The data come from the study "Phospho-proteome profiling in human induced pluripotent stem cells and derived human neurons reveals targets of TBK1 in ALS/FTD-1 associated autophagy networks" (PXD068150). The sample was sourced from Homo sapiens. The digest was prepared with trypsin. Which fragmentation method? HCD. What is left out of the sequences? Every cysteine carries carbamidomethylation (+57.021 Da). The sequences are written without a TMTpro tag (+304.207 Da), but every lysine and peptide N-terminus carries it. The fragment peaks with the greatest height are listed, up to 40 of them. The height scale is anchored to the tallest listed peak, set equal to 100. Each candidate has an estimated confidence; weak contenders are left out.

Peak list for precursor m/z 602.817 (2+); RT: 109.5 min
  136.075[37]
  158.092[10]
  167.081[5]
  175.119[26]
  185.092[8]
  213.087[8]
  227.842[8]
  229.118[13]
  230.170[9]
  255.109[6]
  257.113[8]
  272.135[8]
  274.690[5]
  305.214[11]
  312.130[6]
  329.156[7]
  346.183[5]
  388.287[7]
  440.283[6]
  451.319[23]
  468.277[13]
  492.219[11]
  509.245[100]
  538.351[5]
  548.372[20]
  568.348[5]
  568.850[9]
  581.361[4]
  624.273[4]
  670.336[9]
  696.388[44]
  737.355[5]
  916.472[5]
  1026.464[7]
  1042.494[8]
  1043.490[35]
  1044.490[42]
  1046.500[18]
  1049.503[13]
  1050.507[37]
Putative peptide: YIDYGNR
Probability: 99%
Backbone bonds with an ion: 6 of 6
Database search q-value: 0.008
Species: Homo sapiens
Termini: one end was not made by the enzyme
Order not shown by the fragments: none
Annotated peaks: 509.25: y4, 696.39: b3, 136.08: imm Y, 175.12: y1, 468.28: b1, 229.12: int(ID), 492.22: y4-NH3, 305.21: intact tag, 158.09: y1-NH3, 272.14: y2-NH3, 329.16: y3-NH3, 440.28: a1, 346.18: y3, 737.36: y6, 916.47: b5, 581.36: b2, 624.27: y5